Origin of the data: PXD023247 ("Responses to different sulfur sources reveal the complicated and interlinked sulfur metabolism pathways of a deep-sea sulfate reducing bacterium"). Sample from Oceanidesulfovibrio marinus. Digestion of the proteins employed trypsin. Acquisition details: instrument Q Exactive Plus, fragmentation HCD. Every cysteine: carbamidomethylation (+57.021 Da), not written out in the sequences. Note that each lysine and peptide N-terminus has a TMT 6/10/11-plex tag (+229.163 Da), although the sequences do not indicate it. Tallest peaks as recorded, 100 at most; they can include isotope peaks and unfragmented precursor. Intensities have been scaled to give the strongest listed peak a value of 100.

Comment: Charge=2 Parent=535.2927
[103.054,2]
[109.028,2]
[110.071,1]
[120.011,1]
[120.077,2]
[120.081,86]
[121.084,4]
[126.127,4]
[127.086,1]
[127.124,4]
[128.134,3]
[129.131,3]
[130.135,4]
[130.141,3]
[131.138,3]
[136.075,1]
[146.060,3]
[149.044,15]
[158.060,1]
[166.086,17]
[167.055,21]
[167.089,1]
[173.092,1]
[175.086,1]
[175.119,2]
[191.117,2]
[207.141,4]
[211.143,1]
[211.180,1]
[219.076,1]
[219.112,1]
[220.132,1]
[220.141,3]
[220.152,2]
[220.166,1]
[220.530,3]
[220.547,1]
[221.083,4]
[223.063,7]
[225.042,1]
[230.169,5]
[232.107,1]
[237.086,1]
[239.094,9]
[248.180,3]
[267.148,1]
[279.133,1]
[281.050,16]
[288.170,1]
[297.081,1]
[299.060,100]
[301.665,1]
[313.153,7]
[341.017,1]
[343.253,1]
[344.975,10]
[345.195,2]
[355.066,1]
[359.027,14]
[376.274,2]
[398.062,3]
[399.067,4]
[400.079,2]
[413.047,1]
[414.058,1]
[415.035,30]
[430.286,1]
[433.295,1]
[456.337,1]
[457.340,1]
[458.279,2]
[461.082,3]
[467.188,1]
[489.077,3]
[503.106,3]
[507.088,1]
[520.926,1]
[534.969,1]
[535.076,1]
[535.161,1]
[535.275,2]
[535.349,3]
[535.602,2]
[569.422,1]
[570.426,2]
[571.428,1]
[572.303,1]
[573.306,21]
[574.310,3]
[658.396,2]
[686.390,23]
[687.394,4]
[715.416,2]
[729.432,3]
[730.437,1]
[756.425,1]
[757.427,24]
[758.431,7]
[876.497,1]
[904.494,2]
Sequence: DLDLAFF [98%]
Chemical formula: C49[13C]4H77N8[15N]O14 | Precursor error: +1.3 ppm | Intensity explained: 42% | Backbone bonds with an ion: 6 of 6 | Cleavage: one end was not made by the enzyme | Order not fixed by the main ion series: none
Assignments: 120.081 imm F; 121.084 imm F isotope; 126.127 reporter ion; 127.124 reporter ion; 128.134 reporter ion; 129.131 reporter ion; 130.135 reporter ion; 130.141 reporter ion; 131.138 reporter ion; 166.086 y1; 167.089 y1 isotope; 230.169 cleaved tag; 313.153 y2; 345.195 b1; 430.286 a2; 458.279 b2; 573.306 b3; 574.310 b3 isotope; 658.396 a4; 686.390 b4; 687.394 b4 isotope; 729.432 a5; 730.437 a5 isotope; 757.427 b5; 758.431 b5 isotope; 876.497 a6; 904.494 b6